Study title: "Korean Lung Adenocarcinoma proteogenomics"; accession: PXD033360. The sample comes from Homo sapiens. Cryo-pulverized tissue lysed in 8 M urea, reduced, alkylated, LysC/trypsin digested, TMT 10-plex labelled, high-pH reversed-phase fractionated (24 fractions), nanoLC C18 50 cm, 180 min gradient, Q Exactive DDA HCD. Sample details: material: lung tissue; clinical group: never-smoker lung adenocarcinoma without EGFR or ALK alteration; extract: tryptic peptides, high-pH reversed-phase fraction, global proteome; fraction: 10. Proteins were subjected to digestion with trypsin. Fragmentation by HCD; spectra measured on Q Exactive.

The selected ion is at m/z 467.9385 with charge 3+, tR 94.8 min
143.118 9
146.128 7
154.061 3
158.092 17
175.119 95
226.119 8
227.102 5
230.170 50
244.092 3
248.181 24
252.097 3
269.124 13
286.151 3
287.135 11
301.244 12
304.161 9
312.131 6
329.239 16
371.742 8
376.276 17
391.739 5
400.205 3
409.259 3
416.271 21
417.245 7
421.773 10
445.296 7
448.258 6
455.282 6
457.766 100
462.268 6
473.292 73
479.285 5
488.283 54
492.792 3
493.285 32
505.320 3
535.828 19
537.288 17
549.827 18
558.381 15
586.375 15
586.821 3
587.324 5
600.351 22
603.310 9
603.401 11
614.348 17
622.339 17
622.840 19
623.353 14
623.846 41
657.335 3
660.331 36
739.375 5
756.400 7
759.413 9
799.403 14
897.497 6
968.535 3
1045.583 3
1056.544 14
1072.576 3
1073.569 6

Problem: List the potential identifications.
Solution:
#1 (tmt)-VSGIRGDALER [near certain]

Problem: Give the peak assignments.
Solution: 457.766 -> b7(2+) | 175.119 -> y1 | 473.292 -> b3 | 488.283 -> y4 | 230.170 -> cleaved tag | 660.331 -> y6 | 493.285 -> b8(2+) | 416.271 -> b2 | 549.827 -> b9(2+) | 158.092 -> y1-NH3 | 537.288 -> y10(2+) | 614.348 -> b10(2+) | 329.239 -> b1 | 558.381 -> a4 | 586.375 -> b4 | 1056.544 -> y10-NH3 | 799.403 -> y7-NH3 | 301.244 -> a1 | 287.135 -> y2-NH3 | 304.161 -> y2 | 603.310 -> y5 | 371.742 -> b5(2+) | 445.296 -> a3 | 417.245 -> y3 | 897.497 -> b7-NH3 | 455.282 -> b3-H2O | 1073.569 -> y10 | 391.739 -> b6-NH3(2+) | 244.092 -> internal-GDA | 400.205 -> y7-NH3(2+) | 286.151 -> y2-H2O | 968.535 -> b8-NH3

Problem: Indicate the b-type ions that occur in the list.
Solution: b1, b2, b3, b4, b5, b7, b8, b9 and b10.

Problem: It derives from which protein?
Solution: Microfibril-associated glycoprotein 4 (MFAP4, P55083), residues 22 to 32.

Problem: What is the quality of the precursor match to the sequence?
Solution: The theoretical value, m/z 467.9386, yields a relative error of -0.1 ppm.